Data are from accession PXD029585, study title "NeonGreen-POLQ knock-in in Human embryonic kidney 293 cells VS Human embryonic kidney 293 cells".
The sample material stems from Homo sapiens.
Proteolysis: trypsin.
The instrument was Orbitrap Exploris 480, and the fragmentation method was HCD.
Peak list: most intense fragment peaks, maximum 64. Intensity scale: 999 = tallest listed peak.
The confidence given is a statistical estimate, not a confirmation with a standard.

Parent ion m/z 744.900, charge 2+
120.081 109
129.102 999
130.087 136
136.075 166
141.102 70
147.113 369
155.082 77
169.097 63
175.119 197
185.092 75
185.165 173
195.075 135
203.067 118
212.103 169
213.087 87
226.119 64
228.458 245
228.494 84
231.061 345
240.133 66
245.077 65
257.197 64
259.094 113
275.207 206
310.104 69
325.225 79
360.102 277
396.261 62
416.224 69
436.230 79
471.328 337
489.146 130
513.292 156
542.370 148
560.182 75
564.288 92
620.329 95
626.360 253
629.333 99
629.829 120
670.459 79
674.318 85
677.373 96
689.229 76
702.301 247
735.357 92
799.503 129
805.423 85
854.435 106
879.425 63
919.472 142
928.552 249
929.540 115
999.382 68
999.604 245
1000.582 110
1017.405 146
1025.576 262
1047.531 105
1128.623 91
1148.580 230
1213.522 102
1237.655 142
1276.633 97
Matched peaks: 120.081 is imm(F); 175.119 is y1; 185.165 is a2; 436.230 is y3; 564.288 is y4; 677.373 is y5; 805.423 is y6; 919.472 is y7; 1047.531 is y8; 1148.580 is y9; 1276.633 is y10
Proposed peptide: VLQTQNQLQFNR
Assignment confidence: 99%
Formula: C64H105N21O20; Monoisotopic mass: 1487.7845 Da; Matched intensity: 15%; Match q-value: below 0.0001; Protein's organism: Homo sapiens; Measured neutral mass: 1487.785 Da
Likely interfering peptide: NPDPGSGPGTLPDPSSKPLPGSR [z=3] - 212.103 is b2; 416.224 is y4; 626.360 is y6; 1025.576 is y10; 1237.655 is y12